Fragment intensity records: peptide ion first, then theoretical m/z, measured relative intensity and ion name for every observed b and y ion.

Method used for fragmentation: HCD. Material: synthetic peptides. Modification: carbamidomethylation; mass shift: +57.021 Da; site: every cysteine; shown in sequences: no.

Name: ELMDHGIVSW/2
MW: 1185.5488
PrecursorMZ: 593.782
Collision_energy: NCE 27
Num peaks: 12
205.10 63 y1
243.13 5 b2
292.13 100 y2
391.20 6 y3
491.74 2 b9²⁺
626.26 4 b5
683.28 10 b6
796.37 36 b7
813.39 2 y7
895.43 63 b8
944.43 10 y8
982.47 24 b9

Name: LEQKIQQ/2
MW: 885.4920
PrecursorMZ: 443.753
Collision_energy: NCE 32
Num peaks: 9
147.08 75 y1
243.13 69 b2
275.14 43 y2
371.19 22 b3
499.29 67 b4
516.31 49 y4
612.37 29 b5
644.37 100 y5
773.42 52 y6

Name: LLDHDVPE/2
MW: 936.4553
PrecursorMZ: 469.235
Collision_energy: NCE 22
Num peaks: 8
227.18 2 b2
245.11 100 y2
347.18 2 b6²⁺
395.71 13 b7²⁺
594.29 9 b5
693.36 90 b6
711.29 4 y6
824.38 2 y7

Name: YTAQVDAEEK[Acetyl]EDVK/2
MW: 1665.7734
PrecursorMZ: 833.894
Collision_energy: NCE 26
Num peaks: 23
147.11 7 y1
246.18 9 y2
265.12 24 b2
336.16 3 b3
361.21 7 y3
464.21 23 b4
490.25 9 y4
563.28 14 b5
660.36 10 y5
666.32 6 y11²⁺
678.31 4 b6
701.84 10 y12²⁺
752.36 2 y13²⁺
789.40 17 y6
918.44 20 y7
989.48 29 y8
1104.51 100 y9
1203.57 67 y10
1306.58 1 b11
1331.63 17 y11
1402.67 23 y12
1421.61 1 b12
1503.72 1 y13

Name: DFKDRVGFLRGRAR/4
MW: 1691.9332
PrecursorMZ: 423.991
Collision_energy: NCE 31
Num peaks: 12
175.12 4 y1
263.10 2 b2
331.67 2 b5²⁺
396.58 16 y10³⁺
434.92 34 y11³⁺
438.27 1 y7²⁺
459.28 2 y4
466.78 4 y8²⁺
477.62 100 y12³⁺
483.27 2 b12³⁺
516.31 4 y9²⁺
526.64 14 y13³⁺

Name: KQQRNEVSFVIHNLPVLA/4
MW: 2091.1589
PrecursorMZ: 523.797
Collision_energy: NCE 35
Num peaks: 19
203.14 19 y2
392.71 2 b6²⁺
442.24 4 b7²⁺
485.76 2 b8²⁺
489.60 18 b12³⁺
527.61 100 b13³⁺
559.29 8 b9²⁺
565.31 71 b14³⁺
597.66 13 b15³⁺
608.83 8 b10²⁺
630.68 3 b16³⁺
655.36 1 b5
665.37 8 b11²⁺
733.90 6 b12²⁺
784.41 1 b6
790.92 12 b13²⁺
847.46 26 b14²⁺
895.99 1 b15²⁺
945.52 6 b16²⁺

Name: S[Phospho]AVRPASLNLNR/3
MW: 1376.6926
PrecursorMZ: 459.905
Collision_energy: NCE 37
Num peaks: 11
175.12 72 y1
289.16 30 y2
394.22 6 y7²⁺
402.25 51 y3
516.29 100 y4
520.80 14 y9²⁺
570.34 34 y10²⁺
605.85 15 y11²⁺
629.37 16 y5
716.40 8 y6
884.49 18 y8

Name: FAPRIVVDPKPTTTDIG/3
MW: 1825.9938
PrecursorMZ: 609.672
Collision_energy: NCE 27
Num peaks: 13
189.12 8 y2
219.11 5 b2
342.71 2 b6²⁺
449.76 2 b8²⁺
684.42 2 b6
711.91 3 b13²⁺
762.43 2 b14²⁺
783.49 5 b7
804.95 2 y15²⁺
819.95 100 b15²⁺
898.51 30 b8
929.49 1 y9
1123.66 3 b10

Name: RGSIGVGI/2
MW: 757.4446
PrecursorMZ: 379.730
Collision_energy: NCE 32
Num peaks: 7
132.10 46 y1
189.12 58 y2
301.16 5 b3
414.25 7 b4
471.27 100 b5
570.34 37 b6
627.36 43 b7

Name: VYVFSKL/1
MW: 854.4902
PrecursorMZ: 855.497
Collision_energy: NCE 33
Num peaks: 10
260.20 25 y2
263.14 100 b2
347.23 25 y3
362.21 47 b3
494.30 25 y4
509.28 6 b4
593.37 11 y5
596.31 3 b5
724.40 2 b6
756.43 4 y6

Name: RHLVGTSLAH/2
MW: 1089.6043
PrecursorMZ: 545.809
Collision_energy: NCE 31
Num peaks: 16
156.08 100 y1
227.11 26 y2
376.21 3 b7²⁺
399.23 5 y8²⁺
407.25 2 b3
427.23 4 y4
432.76 4 b8²⁺
468.27 4 b9²⁺
506.32 4 b4
585.30 4 y6
684.37 3 y7
751.42 7 b7
797.45 8 y8
864.51 15 b8
934.51 3 y9
935.54 55 b9

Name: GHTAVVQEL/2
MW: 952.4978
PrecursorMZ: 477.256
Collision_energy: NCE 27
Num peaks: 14
132.10 48 y1
195.09 10 b2
261.14 15 y2
283.16 15 b6²⁺
296.14 10 b3
347.19 13 b7²⁺
367.17 25 b4
389.20 7 y3
411.71 5 b8²⁺
466.24 100 b5
488.27 1 y4
565.31 94 b6
693.37 54 b7
822.41 31 b8

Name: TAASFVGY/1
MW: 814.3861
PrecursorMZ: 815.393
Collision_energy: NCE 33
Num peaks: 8
173.09 100 b2
182.08 33 y1
239.10 47 y2
244.13 96 b3
331.16 80 b4
338.17 42 y3
478.23 73 b5
577.30 29 b6